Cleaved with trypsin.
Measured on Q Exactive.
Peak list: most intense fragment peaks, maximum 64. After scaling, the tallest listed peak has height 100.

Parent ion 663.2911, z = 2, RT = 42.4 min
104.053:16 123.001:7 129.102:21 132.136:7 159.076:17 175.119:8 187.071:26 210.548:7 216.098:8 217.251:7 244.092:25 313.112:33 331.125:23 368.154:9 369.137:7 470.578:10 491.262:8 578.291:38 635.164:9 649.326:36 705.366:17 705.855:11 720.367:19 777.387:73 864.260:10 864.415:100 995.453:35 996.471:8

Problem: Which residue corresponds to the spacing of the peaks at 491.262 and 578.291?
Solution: The distance between the peaks is 87.029, which fits the residue mass of serine (S), 87.032.

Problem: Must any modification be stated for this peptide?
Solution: Yes, the peptide carries deamidation on N1.

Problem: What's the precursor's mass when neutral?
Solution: Neutral mass: 1324.568 Da; formula: (m/z − 1.00728) × 2.

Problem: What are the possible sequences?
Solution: N[+0.9840]AGSMSGAASASASR
Estimated probability: 98%

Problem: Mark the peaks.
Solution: y1 at 175.12 | y5 at 491.26 | y6 at 578.29 | y7 at 649.33 | y8 at 720.37 | y9 at 777.39 | y10 at 864.42 | y11 at 995.45 | b2 at 187.07 | b3 at 244.09 | b4 at 331.13 | b4-H2O at 313.11 | a2 at 159.08 | a3 at 216.10 | immonium M at 104.05

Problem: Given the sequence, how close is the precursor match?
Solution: Error -0.1 ppm vs. calculated m/z 663.2911.

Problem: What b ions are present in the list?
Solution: b2, b3 and b4.